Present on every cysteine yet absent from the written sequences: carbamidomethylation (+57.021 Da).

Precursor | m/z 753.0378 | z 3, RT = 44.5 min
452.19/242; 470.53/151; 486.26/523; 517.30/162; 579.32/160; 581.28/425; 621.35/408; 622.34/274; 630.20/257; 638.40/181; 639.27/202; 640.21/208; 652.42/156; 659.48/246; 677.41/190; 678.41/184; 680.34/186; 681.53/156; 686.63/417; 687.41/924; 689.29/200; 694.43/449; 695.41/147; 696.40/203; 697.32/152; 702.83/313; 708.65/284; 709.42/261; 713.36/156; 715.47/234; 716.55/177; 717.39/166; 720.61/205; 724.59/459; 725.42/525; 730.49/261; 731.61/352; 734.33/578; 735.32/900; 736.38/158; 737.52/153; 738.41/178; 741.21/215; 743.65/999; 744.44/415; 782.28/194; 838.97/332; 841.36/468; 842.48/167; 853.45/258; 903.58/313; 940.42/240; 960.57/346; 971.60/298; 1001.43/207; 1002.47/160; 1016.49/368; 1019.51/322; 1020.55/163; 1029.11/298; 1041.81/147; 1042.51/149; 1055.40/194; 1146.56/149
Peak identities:
m/z 452.19: y3 +NYR
m/z 581.28: y4 +E
m/z 694.43: y5 +L
m/z 841.36: y6 +M[Oxidation]
m/z 940.42: y7 +V
m/z 687.41: y10 2+ +YRN
m/z 743.65: y11 2+ +L
m/z 659.48: b11 2+
m/z 838.97: b14 2+ +VM[Oxidation]L
m/z 903.58: b15 2+ +E
m/z 960.57: b16 2+ +N
m/z 639.27: b6-H2O
m/z 677.41: y5-NH3 or y16 3+
m/z 695.41: y5 M+1
m/z 842.48: y6 M+1
Best match: LDTAQQNLYRNVM[Oxidation]LENYR
Conf.: 0.99
Mods: oxidation on M13 | Formula: C96H153N29O32S | Calculated monoisotopic mass: 2256.0957 Da | Matched intensity: 31% | Observed mass: 2256.092 Da | Cleavage: one end was not made by the enzyme | Order taken from the database: L1-N7, Y9-N11, Y17-R18

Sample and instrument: Sample conditions: run type: standard; material: synthetic tryptic peptide pool. Instrument used: Orbitrap Fusion ETD. Fragmentation used: CID. Low-resolution MS/MS; allow 0.5 m/z on fragment masses. The sample consists of synthetic peptides.